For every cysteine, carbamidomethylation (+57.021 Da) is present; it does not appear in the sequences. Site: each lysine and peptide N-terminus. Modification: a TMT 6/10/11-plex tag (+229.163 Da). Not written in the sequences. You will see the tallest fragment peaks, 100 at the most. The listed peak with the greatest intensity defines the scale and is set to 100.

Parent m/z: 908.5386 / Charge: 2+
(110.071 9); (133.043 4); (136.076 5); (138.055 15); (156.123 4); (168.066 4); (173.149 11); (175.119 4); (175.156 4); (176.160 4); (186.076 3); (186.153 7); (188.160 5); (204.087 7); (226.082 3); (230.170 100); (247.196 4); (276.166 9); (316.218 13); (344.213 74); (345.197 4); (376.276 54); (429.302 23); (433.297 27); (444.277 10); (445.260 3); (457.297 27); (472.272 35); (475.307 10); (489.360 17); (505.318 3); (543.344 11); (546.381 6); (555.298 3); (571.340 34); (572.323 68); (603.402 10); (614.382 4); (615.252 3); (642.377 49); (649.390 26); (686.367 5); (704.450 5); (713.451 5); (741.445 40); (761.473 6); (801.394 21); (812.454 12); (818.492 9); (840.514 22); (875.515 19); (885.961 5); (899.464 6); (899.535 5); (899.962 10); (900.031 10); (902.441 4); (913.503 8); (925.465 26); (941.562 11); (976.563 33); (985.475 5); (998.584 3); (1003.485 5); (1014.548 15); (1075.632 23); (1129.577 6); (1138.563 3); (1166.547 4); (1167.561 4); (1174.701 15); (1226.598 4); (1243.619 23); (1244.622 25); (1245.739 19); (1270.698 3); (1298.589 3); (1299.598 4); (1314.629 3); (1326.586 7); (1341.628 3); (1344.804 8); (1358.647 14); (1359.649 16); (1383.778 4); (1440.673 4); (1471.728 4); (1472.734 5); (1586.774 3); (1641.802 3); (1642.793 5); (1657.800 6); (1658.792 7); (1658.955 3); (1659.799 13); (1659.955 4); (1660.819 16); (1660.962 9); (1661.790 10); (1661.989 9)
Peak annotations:
  376.28 y1
  433.30 y2
  546.38 y3
  603.40 y4
  704.45 y5
  761.47 y6
  818.49 y7
  875.52 y8
  976.56 y9
  1075.63 y10
  1174.70 y11
  1245.74 y12
  1344.80 y13
  344.21 b1
  472.27 b2
  571.34 b3
  642.38 b4
  741.45 b5
  840.51 b6
  941.56 b7
  998.58 b8
  1270.70 b12
  1383.78 b13
  316.22 a1
  444.28 a2
  543.34 a3
  614.38 a4
  713.45 a5
  899.54 precursor-H2O 2+
  900.03 precursor-NH3 2+
  230.17 tag ion
Proposed sequence: NQVAVVTGGGTGIGK
Estimated confidence: 99%
Mods: only the fixed ones
Elemental formula: C73[13C]8H140N20[15N]2O24
Monoisotopic mass: 1815.0620 Da
Error: +0.4 ppm
Matched intensity: 51%
Bonds covered: 14 of 14
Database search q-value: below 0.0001
Organism: Mus musculus
Precursor neutral mass: 1815.063 Da

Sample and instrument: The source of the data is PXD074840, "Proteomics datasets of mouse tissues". In terms of species, the sample is from Mus musculus. Experimental condition: strain: C57BL/6N; sex: male and female mixed in TMT set. The digesting enzyme was trypsin. Fragmentation: HCD; instrument: Orbitrap Exploris 240.